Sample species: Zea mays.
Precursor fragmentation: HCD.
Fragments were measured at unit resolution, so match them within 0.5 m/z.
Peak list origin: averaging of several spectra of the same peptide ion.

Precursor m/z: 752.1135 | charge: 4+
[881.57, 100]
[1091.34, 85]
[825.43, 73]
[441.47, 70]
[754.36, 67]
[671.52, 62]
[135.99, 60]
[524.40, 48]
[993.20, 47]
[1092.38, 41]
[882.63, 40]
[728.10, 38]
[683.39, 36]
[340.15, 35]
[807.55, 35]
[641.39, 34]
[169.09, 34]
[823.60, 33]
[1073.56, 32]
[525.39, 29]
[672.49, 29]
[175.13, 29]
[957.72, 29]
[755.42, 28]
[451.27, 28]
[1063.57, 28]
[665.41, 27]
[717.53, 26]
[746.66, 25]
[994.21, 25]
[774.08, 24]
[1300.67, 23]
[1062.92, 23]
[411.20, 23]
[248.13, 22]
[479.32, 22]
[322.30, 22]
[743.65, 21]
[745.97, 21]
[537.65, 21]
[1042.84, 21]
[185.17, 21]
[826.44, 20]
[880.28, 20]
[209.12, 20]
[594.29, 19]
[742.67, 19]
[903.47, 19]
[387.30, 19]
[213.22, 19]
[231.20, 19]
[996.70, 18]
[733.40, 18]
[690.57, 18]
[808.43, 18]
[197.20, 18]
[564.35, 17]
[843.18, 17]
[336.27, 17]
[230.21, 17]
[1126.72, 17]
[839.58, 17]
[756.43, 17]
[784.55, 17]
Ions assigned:
881.57,y7
1091.34,y19(2+)
825.43,b10
441.47,y7(2+)
754.36,b9
671.52,y5
524.40,y4
993.20,y17(2+)
882.63,y7+i
728.10,y19(3+)
683.39,b8
340.15,b3
807.55,y13(2+)
672.49,y5+i
175.13,y1
957.72,y16(2+)
755.42,b9+i
665.41,y11(2+) or b8-18
1062.92,b22(2+)
411.20,b4
1042.84,y18(2+)
826.44,b10+i
594.29,b7-18
387.30,y3
996.70,y8
564.35,y9(2+)
843.18,y14(2+)
336.27,y5(2+)
1126.72,y20(2+)
784.55,y6
Top hit: SDHAGGSAAAPVATQAHFDSMDPLFHVLR
Confidence in the match: firm
Could also be: none
PTMs: none | Explained intensity: 57% | Bonds covered: 18 of 28